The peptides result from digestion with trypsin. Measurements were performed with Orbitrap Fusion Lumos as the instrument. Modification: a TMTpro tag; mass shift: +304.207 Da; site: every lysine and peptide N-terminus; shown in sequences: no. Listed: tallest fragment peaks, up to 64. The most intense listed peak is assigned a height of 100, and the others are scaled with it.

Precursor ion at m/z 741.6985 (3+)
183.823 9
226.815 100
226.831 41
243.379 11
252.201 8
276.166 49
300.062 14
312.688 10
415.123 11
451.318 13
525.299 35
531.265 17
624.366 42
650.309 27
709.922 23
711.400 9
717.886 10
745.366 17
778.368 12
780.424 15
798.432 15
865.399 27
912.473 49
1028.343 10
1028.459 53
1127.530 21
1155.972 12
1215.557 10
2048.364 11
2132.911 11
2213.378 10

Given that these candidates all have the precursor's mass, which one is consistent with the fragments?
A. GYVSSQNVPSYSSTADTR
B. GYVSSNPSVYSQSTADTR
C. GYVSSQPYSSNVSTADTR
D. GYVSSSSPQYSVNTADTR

Answer B: GYVSSNPSVYSQSTADTR.

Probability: 99%
Interpreted peaks:
1028.46,y9+
276.17,y2+
912.47,b6+
624.37,b3+
525.30,b2+
865.40,y8+
650.31,y6+
1127.53,y10+
780.42,b5-H2O+
798.43,b5+
778.37,y7+
711.40,b4+